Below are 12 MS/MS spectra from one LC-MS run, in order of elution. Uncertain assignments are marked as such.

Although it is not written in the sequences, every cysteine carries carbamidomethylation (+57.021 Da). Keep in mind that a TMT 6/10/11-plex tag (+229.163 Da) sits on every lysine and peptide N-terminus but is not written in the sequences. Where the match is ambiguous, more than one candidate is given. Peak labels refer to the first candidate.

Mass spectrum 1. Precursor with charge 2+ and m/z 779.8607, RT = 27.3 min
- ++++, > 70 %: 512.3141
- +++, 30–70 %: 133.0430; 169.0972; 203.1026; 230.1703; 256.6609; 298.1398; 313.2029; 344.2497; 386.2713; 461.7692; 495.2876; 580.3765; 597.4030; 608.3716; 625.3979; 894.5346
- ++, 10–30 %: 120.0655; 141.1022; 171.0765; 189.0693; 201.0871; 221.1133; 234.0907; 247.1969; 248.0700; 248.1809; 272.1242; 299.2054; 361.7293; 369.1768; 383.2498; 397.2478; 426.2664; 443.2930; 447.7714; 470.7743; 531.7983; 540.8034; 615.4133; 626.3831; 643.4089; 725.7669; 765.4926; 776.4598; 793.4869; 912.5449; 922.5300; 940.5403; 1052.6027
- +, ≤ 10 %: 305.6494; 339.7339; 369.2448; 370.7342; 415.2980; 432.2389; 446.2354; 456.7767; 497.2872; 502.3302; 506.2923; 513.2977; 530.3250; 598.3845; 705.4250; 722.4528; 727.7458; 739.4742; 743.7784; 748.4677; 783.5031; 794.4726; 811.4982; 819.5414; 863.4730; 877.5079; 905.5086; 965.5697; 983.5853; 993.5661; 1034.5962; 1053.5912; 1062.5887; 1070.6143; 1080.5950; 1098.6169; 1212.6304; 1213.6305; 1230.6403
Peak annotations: y1 (120.0655), y2 (221.1133), b1 (386.2713), b2 (443.2930), b3 (530.3250), b4 (643.4089), b6 (811.4982), b7 (940.5403), b7++ (470.7743), b8++ (506.2923), y2-H2O (203.1026), b2-NH3 (426.2664), b3-H2O (512.3141), b3-NH3 (513.2977), b4-H2O (625.3979), b4-NH3 (626.3831), b5-H2O (722.4528), b6-H2O (793.4869), b6-NH3 (794.4726), b6-H2O++ (397.2478), b7-H2O (922.5300), b7-H2O++ (461.7692), b8-H2O (993.5661), b8-H2O++ (497.2872), b9-H3PO4 (1080.5950), b9-H3PO4++ (540.8034), a2 (415.2980), a3 (502.3302), a4 (615.4133), a6 (783.5031), a7 (912.5449), int AEA (272.1242), int PAE (298.1398), int PAEA (369.1768), imm C(cam) (133.0430), intact tag (230.1703)
Interpretation: RGSLPAEAS[Phospho]CTT
Assignment confidence: 0.90
Other candidates: RGSLPAEASCT[Phospho]T (prob. 0.10)
Taxon: Homo sapiens | Observed mass: 1557.707 Da | Residues whose order the peaks leave open: P5-A6, S9-C10

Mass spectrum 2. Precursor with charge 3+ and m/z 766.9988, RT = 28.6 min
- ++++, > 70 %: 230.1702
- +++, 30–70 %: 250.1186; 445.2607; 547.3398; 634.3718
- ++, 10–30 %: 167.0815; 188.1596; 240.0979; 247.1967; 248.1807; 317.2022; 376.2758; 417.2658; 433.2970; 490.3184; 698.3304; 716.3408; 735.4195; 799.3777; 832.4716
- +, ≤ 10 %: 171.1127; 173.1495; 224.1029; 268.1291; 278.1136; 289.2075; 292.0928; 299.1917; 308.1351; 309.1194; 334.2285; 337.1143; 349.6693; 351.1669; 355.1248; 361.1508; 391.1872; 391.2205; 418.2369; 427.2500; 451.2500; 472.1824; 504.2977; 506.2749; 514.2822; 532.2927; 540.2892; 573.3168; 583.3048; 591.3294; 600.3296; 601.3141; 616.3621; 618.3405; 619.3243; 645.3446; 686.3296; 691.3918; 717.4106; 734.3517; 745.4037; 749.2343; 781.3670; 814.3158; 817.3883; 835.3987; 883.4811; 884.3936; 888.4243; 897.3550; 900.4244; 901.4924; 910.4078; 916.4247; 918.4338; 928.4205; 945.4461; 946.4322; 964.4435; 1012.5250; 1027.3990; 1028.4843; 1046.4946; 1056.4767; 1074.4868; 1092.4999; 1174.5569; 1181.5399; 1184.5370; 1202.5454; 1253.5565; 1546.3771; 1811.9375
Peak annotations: y1 (376.2758), y2 (433.2970), y3 (490.3184), y4 (547.3398), y5 (634.3718), y6 (735.4195), y7 (832.4716), b1 (317.2022), b2 (445.2607), b3 (532.2927), b4 (619.3243), b5 (734.3517), y5-H2O (616.3621), y6-H2O (717.4106), y8-H3PO4 (901.4924), y8-H3PO4++ (451.2500), b2-H2O (427.2500), b3-H2O (514.2822), b4-H2O (601.3141), b5-H2O (716.3408), b6-H3PO4 (817.3883), b6-H2O (897.3550), b7-H3PO4 (946.4322), b8-H3PO4 (1074.4868), b9-H3PO4 (1202.5454), a1 (289.2075), a2 (417.2658), a3 (504.2977), a4 (591.3294), intact tag (230.1702)
Interpretation: SQSSDT[Phospho]EQQS[Phospho]PTSGGGK
Assignment confidence: 0.80
Other candidates: SQSS[Phospho]DTEQQS[Phospho]PTSGGGK (prob. 0.15)
Taxon: Homo sapiens | Observed mass: 2297.975 Da

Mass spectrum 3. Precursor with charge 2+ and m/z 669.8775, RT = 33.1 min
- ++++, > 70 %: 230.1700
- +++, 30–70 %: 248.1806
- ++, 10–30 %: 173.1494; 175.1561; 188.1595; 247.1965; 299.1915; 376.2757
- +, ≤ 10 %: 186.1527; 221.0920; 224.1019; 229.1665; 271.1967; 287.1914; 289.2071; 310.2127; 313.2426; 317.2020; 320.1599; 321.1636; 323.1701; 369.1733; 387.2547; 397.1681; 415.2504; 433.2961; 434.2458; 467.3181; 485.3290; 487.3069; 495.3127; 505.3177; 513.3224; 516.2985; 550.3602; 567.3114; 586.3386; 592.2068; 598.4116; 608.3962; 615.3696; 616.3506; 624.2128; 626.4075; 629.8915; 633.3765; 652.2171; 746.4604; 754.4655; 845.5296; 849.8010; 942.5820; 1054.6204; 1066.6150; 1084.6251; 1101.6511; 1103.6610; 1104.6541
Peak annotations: y1 (376.2757), y2 (505.3177), y3 (633.3765), y4 (746.4604), y5 (845.5296), y6 (942.5820), b1 (397.1681), y2-H2O (487.3069), y3-H2O (615.3696), y3-NH3 (616.3506), b3-H3PO4 (495.3127), b4-H3PO4 (608.3962), a1 (369.1733), intact tag (230.1700)
Interpretation: S[Phospho]PVLQEK
Assignment confidence: 0.99
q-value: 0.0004 | Taxon: Homo sapiens | Observed mass: 1337.740 Da | Residues whose order the peaks leave open: none

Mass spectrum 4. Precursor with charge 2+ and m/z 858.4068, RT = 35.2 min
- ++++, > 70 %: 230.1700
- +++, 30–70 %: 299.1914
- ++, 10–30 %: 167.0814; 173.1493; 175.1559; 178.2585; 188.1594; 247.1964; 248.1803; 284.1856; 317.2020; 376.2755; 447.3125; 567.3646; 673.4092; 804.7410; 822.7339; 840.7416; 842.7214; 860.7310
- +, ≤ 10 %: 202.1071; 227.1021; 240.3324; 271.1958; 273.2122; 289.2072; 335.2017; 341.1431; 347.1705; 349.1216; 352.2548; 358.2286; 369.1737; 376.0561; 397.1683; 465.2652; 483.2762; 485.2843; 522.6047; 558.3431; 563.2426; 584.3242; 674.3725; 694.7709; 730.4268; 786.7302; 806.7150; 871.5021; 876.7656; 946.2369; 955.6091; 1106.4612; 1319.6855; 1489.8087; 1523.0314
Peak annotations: y1 (376.2755), y2 (447.3125), y4 (673.4092), y6 (871.5021), b1 (397.1683), y3-H2O (558.3431), b3-H3PO4 (483.2762), b3-H2O (563.2426), a1 (369.1737), intact tag (230.1700)
Interpretation: S[Phospho]PSPS[Phospho]PTPEAK
Assignment confidence: 0.75
Other candidates: S[Phospho]PS[Phospho]PSPTPEAK (prob. 0.10)
Taxon: Homo sapiens | Observed mass: 1714.799 Da

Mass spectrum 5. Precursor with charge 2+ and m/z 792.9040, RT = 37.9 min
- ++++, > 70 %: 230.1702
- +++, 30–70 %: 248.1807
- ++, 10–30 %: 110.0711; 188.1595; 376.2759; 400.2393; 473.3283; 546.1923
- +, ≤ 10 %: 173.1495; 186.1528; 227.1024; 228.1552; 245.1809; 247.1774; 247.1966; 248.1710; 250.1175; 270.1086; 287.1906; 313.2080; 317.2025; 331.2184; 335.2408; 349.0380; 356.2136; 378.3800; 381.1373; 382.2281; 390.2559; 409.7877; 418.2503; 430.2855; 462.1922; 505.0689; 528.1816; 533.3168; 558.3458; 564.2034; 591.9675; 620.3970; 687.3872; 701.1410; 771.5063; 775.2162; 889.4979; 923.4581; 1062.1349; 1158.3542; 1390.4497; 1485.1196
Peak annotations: y1 (376.2759), y2 (473.3283), y3 (620.3970), y6 (889.4979), b1 (331.2184), b2 (418.2503), b2-H2O (400.2393), a2 (390.2559), intact tag (230.1702)
Interpretation: TSPT[Phospho]PGDFPK
Assignment confidence: 0.85
Other candidates: TS[Phospho]PTPGDFPK (prob. 0.15)
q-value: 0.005 | Taxon: Homo sapiens | Observed mass: 1583.793 Da | Residues whose order the peaks leave open: P3-T4, P5-D7

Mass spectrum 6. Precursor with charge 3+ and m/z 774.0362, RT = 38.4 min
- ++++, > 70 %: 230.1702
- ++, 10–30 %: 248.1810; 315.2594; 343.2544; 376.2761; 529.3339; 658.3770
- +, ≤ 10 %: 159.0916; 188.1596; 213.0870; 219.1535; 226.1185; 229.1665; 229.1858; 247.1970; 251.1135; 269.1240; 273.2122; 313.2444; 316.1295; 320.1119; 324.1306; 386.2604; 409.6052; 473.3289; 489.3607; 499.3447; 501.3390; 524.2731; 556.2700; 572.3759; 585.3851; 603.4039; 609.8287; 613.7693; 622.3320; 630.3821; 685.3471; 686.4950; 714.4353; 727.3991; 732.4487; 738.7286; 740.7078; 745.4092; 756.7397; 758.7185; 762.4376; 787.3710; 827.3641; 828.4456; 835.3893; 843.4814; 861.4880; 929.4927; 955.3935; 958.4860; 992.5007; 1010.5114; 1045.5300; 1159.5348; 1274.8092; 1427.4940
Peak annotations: y1 (376.2761), y2 (489.3607), y3 (603.4039), y4 (732.4487), y5 (861.4880), b1 (343.2544), b2 (529.3339), b3 (658.3770), b4 (745.4092), y4-H2O (714.4353), y5-H2O (843.4814), y7-H3PO4 (1045.5300), b4-H2O (727.3991), b5-CH4SO (828.4456), a1 (315.2594), a2 (501.3390), a3 (630.3821), int WE (316.1295), imm W (159.0916), intact tag (230.1702)
Interpretation: LWESM[Oxidation]ERS[Phospho]DEENLK
Assignment confidence: 0.98
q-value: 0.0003 | Taxon: Homo sapiens | Observed mass: 2319.087 Da | Residues whose order the peaks leave open: M5-D9

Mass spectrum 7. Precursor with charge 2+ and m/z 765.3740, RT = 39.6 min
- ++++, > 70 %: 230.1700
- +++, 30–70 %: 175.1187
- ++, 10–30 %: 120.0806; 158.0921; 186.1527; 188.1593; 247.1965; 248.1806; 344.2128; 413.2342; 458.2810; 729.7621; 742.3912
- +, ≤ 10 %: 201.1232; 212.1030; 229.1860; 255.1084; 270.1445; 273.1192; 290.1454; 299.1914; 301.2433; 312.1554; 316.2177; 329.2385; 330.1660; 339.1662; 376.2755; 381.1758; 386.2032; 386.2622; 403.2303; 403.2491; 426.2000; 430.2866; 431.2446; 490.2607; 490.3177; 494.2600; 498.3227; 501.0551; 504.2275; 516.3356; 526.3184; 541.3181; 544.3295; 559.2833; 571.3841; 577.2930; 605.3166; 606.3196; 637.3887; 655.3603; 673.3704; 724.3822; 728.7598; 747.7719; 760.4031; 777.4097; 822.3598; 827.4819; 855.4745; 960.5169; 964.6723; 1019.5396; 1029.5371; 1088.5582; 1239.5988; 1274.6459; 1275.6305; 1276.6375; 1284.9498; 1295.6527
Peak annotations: y1 (175.1187), y2 (290.1454), y3 (403.2303), y4 (490.2607), y5 (577.2930), y7 (777.4097), y9 (1019.5396), b1 (344.2128), y1-NH3 (158.0921), y2-NH3 (273.1192), y3-NH3 (386.2032), y5-H2O (559.2833), y10-H3PO4 (1088.5582), b2-H3PO4 (413.2342), b3-H3PO4 (526.3184), b4-H3PO4 (655.3603), b5-H3PO4 (742.3912), b5-H2O (822.3598), b6-H3PO4 (855.4745), b8-H3PO4 (1029.5371), a1 (316.2177), int LES-H2O (312.1554), int LES (330.1660), intact tag (230.1700)
Interpretation: NS[Phospho]LESISSIDR
Assignment confidence: 0.75
Other candidates: NSLES[Phospho]ISSIDR (prob. 0.20)
Taxon: Homo sapiens | Observed mass: 1528.733 Da

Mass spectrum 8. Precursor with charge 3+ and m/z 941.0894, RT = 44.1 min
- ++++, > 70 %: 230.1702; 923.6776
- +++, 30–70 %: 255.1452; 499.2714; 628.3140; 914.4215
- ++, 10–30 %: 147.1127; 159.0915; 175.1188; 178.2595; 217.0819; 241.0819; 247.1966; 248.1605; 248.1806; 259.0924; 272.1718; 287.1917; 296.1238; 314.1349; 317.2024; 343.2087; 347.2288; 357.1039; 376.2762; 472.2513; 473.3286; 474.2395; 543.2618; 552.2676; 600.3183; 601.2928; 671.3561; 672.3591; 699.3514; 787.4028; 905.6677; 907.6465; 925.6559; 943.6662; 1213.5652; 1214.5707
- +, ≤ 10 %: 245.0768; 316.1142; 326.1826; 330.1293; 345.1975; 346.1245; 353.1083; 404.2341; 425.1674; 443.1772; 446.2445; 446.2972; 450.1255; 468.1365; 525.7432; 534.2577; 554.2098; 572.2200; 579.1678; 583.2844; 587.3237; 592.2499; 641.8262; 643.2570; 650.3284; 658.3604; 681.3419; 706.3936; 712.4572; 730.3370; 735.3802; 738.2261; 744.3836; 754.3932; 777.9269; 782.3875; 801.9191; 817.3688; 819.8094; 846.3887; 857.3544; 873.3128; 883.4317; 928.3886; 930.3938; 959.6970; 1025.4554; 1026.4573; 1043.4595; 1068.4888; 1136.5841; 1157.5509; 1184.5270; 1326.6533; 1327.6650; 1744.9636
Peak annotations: y1 (175.1188), y2 (272.1718), y3 (343.2087), y4 (472.2513), y5 (601.2928), y6 (730.3370), y7 (817.3688), y8 (914.4215), y9 (1043.4595), y11 (1213.5652), y12 (1326.6533), b1 (317.2024), b2 (404.2341), y2-NH3 (255.1452), y3-NH3 (326.1826), y5-H2O (583.2844), y9-H2O (1025.4554), b10-H3PO4++ (592.2499), int EPS-H2O (296.1238), int EPS (314.1349), int EEA (330.1293), int SEE (346.1245), int EPSE (443.1772), int PSEEE (572.2200), int PSEEEA (643.2570), intact tag (230.1702), y11 13C (1214.5707), y12 13C (1327.6650)
Interpretation: SSS[Phospho]TRS[Phospho]GGGDLTLGLEPSEEEAPR
Assignment confidence: 0.25
Other candidates: SSS[Phospho]TRSGGGDLT[Phospho]LGLEPSEEEAPR (prob. 0.20); SSS[Phospho]T[Phospho]RSGGGDLTLGLEPSEEEAPR (prob. 0.15); SSST[Phospho]RS[Phospho]GGGDLTLGLEPSEEEAPR (prob. 0.15)
Observed mass: 2820.246 Da

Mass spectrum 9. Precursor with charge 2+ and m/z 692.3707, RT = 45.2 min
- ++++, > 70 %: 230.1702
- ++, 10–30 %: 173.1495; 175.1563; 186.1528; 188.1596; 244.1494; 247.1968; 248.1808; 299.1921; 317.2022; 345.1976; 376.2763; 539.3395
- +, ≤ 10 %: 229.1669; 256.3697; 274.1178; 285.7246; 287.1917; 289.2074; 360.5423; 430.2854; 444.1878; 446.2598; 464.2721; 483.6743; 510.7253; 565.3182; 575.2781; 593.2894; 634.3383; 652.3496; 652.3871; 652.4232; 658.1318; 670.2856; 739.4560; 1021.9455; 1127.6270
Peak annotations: y1 (376.2763), y2 (539.3395), y3 (652.4232), b1 (317.2022), b2 (464.2721), b3 (565.3182), b2-H2O (446.2598), b4-H3PO4 (634.3383), a1 (289.2074), intact tag (230.1702)
Interpretation: SFTS[Phospho]LYK
Assignment confidence: 0.55
Other candidates: SFT[Phospho]SLYK (prob. 0.45)
Taxon: Homo sapiens | Observed mass: 1382.727 Da

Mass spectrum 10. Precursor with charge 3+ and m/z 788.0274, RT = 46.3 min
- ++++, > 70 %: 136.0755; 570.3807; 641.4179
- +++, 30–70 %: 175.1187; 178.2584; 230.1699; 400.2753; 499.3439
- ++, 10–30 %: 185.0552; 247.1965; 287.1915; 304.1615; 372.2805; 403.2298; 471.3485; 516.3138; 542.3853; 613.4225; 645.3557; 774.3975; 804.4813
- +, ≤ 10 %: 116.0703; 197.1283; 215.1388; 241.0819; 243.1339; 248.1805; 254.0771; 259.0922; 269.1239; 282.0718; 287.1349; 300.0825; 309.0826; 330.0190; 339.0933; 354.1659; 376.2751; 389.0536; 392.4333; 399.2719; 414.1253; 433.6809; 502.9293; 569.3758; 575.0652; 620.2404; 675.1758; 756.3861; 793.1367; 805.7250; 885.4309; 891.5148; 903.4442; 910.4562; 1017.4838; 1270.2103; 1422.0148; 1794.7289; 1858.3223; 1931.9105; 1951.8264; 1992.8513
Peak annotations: y1 (175.1187), y2 (304.1615), y3 (403.2298), y4 (516.3138), y5 (645.3557), y6 (774.3975), y7 (903.4442), y8 (1017.4838), b1 (287.1915), b2 (400.2753), b3 (499.3439), b4 (570.3807), b5 (641.4179), b6 (804.4813), b7 (891.5148), y2-NH3 (287.1349), y6-H2O (756.3861), y7-H2O (885.4309), a2 (372.2805), a3 (471.3485), a4 (542.3853), a5 (613.4225), int EL-CO (215.1388), int EE-H2O (241.0819), int EL (243.1339), int EE (259.0922), imm Y (136.0755), intact tag (230.1699)
Interpretation: GLVAAYSGDS[Phospho]DNEEELVER
Assignment confidence: 0.95
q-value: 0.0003 | Taxon: Homo sapiens | Observed mass: 2361.060 Da | Residues whose order the peaks leave open: G8-D11

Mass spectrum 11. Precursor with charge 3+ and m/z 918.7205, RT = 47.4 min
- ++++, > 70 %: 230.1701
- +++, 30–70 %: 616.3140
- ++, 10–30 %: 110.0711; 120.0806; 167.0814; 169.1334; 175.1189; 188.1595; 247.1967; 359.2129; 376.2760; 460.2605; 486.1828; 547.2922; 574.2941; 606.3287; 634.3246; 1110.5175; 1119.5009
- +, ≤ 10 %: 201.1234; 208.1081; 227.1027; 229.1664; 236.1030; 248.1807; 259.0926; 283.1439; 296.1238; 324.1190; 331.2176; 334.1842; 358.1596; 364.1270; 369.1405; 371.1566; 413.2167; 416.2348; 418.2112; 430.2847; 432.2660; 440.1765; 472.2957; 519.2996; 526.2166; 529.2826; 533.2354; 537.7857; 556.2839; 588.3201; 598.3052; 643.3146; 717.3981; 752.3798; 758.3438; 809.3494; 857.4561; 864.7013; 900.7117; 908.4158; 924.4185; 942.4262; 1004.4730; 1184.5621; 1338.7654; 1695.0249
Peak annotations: y1 (175.1189), y5 (574.2941), b1 (359.2129), b2 (460.2605), b3 (547.2922), b4 (634.3246), b8 (1004.4730), b9 (1119.5009), y5-H2O (556.2839), y6-H3PO4 (643.3146), y7-H3PO4 (758.3438), y9-H3PO4 (942.4262), y11-H3PO4 (1110.5175), b3-H2O (529.2826), b4-H2O (616.3140), a1 (331.2176), a2 (432.2660), a3 (519.2996), a4 (606.3287), int PGTD (371.1566), int PGTDD (486.1828), imm F (120.0806), intact tag (230.1701)
Interpretation: ETSSPGTDDVFT[Phospho]PAPSDS[Phospho]PSSQR
Assignment confidence: 0.98
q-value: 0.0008 | Taxon: Homo sapiens | Observed mass: 2753.140 Da | Residues whose order the peaks leave open: P5-D8, V10-S18, P19-Q22

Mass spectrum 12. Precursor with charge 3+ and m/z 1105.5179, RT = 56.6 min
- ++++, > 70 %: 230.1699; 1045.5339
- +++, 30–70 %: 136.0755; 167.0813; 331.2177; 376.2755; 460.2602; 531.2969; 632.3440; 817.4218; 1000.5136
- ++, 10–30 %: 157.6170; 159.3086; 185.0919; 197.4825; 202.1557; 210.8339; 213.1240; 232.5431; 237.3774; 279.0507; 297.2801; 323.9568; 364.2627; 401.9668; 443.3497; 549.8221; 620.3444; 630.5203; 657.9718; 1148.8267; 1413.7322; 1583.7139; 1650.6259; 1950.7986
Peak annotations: y1 (376.2755), y3 (620.3444), b1 (331.2177), b2 (460.2602), b3 (531.2969), b4 (632.3440), b6 (817.4218), b8 (1045.5339), imm Y (136.0755), intact tag (230.1699)
Interpretation: TEATQGLDYVPSAGTIS[Phospho]PTSS[Phospho]LEEDK
Assignment confidence: 0.15
Other candidates: TEATQGLDY[Phospho]VPSAGTIS[Phospho]PTSSLEEDK (prob. 0.15); TEATQGLDYVPSAGTIS[Phospho]PTS[Phospho]SLEEDK (prob. 0.10); TEATQGLDY[Phospho]VPSAGTISPTSS[Phospho]LEEDK (prob. 0.05)
Observed mass: 3313.532 Da

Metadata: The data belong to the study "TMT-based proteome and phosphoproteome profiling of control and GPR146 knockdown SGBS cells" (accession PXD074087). Source species: Homo sapiens. Experimental condition: strain: SGBS; material: preadipocyte cells; extract: TiO2-enriched phosphopeptides; multiplexed conditions: control and GPR146 knockdown, 3 replicates each. The protease here was trypsin. The fragmentation method was HCD, and the measurements were made on Orbitrap Fusion Lumos.